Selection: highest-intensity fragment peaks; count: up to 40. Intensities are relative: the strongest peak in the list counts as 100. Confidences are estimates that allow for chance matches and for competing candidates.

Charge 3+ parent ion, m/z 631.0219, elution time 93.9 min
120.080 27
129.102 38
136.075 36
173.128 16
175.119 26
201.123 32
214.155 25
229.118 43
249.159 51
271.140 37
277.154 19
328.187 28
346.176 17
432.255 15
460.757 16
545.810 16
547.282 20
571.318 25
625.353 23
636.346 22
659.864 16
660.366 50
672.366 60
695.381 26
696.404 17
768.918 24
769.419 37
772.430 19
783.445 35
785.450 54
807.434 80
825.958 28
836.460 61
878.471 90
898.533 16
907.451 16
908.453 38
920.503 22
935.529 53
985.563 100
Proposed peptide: QLLFALDGLHSTGIIHR, 99%
PTMs: none
Theoretical neutral mass: 1890.0476 Da
Bonds covered: 7 of 16
Observed mass: 1890.044 Da
Residues whose order the peaks leave open: Q1-L3, L6-D7, G8-L9, S11-H16
Identified fragments: y1 at 175.119, y7 at 783.445, y8 at 920.503, y8^2 at 460.757, y10^2 at 545.810, y12^2 at 659.864, y13^2 at 695.381, y14^2 at 768.918, a2 at 214.155, parent-17^3 at 625.353, imm F at 120.080, y14^2 13C at 769.419

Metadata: The sample under study is from Arabidopsis thaliana. Sample conditions: genotype: DCS3 overexpression (HA tag); treatment: immunoprecipitation bait DCS3 (HA tag). Digestion enzyme: trypsin. Which instrument and fragmentation? Orbitrap Fusion and HCD.